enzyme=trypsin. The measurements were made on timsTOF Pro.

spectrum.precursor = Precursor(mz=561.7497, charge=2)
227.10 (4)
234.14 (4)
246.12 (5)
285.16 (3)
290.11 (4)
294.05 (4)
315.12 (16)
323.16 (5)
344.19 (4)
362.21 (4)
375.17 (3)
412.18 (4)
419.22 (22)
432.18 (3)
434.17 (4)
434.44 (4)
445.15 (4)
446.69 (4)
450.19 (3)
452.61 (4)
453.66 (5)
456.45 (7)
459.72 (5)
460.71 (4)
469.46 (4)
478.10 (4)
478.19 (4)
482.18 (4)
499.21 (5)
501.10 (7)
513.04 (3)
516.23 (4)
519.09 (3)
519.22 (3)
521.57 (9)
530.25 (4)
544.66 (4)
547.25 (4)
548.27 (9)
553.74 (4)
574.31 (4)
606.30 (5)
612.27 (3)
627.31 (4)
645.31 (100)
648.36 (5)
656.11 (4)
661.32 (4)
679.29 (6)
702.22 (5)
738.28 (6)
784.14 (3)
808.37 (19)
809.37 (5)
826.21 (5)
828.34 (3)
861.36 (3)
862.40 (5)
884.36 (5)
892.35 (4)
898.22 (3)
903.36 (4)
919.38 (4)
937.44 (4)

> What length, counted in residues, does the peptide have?
It contains 10 residues.

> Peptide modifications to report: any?
Negative.

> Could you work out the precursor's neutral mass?
Using (m/z − 1.00728) × 2, the mass is 1121.485 Da.

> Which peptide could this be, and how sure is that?
GEQYPEGQSK 0.99

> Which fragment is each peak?
645.31 y6, 419.22 y4, 808.37 y7, 315.12 b3, 548.27 y5, 323.16 y6^2, 499.21 int. PEGQS, 459.72 y8-18^2, 344.19 y3-18, 530.25 y5-18, 478.19 b4, 412.18 int. PEGQ, 234.14 y2, 362.21 y3, 627.31 y6-18

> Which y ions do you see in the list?
y2, y3, y4, y5, y6 and y7.

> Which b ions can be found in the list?
b3 and b4.